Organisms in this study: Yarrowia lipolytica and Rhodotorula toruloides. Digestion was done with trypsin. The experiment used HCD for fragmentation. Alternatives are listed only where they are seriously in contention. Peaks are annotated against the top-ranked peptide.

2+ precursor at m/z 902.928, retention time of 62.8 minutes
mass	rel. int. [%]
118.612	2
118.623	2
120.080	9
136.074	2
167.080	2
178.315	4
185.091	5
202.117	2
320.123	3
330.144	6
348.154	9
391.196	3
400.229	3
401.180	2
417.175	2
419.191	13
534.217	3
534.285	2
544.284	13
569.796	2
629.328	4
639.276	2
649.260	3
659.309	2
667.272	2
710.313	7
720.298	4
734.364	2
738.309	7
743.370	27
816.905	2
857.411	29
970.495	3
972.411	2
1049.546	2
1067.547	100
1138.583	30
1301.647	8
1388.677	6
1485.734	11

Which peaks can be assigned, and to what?
400.229: y3; 544.284: y5; 659.309: y6; 857.411: y8; 970.495: y9; 1067.547: y10; 1138.583: y11; 569.796: y11++; 1301.647: y12; 1388.677: y13; 1485.734: y14; 743.370: y14++; 816.905: y15++; 320.123: b3; 417.175: b4; 667.272: b6; 738.309: b7; 1049.546: y10-H2O; 734.364: y14-H2O++; 649.260: b6-H2O; 720.298: b7-H2O; 639.276: a6; 710.313: a7; 167.080: int. PS-H2O; 185.091: int. PS; 330.144: int. PSY-H2O; 348.154: int. PSY; 419.191: int. PSYA; 629.328: int. PSYAPL; 120.080: imm F; 136.074: imm Y

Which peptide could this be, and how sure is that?
  DGFPSYAPLPTDGSPQR (0.99)

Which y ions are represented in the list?
y3, y5, y6, y8, y9, y10, y11, y12, y13, y14 and y15.

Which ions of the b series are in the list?
b3, b4, b6 and b7.

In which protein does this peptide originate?
Uncharacterized protein (FGENESH: predicted gene_2.660, A0A0K3CAR1, Rhodotorula toruloides), residues 294 to 310 (shared; other genes: 1).